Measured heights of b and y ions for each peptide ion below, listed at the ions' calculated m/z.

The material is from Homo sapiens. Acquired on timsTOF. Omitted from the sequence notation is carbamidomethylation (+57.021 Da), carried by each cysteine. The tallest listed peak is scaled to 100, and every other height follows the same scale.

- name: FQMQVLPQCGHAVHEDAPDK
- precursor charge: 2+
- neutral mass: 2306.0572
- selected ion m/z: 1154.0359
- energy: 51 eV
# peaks
535.233, 100 (b4+)
674.299, 73 (y6+)
407.175, 65 (b3+)
634.302, 64 (b5+)
276.134, 62 (b2+)
747.386, 58 (b6+)
811.358, 48 (y7+)
430.230, 28 (y4+)
1132.528, 10 (b9+)

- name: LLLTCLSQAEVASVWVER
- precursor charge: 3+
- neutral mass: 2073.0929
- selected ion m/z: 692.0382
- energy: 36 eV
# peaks
589.309, 100 (y4+)
688.378, 61 (y5+)
601.338, 52 (b5+)
1145.595, 45 (y10+)
846.447, 44 (y7+)
573.301, 39 (y10++)
1074.558, 38 (y9+)
1129.592, 37 (b10+)
775.410, 36 (y6+)
714.422, 32 (b6+)
929.512, 30 (b8+)
945.515, 25 (y8+)

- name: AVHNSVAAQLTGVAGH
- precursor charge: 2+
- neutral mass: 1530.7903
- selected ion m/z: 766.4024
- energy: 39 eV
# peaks
853.453, 100 (y9+)
1224.633, 93 (y13+)
509.247, 91 (b5+)
422.215, 88 (b4+)
679.352, 83 (b7+)
308.172, 82 (b3+)
1110.590, 78 (y12+)
541.273, 75 (y6+)
750.389, 69 (b8+)
440.225, 60 (y5+)
924.490, 49 (y10+)
1023.558, 37 (y11+)
878.448, 27 (b9+)
782.416, 26 (y8+)
284.135, 21 (y3+)
1092.580, 11 (b11+)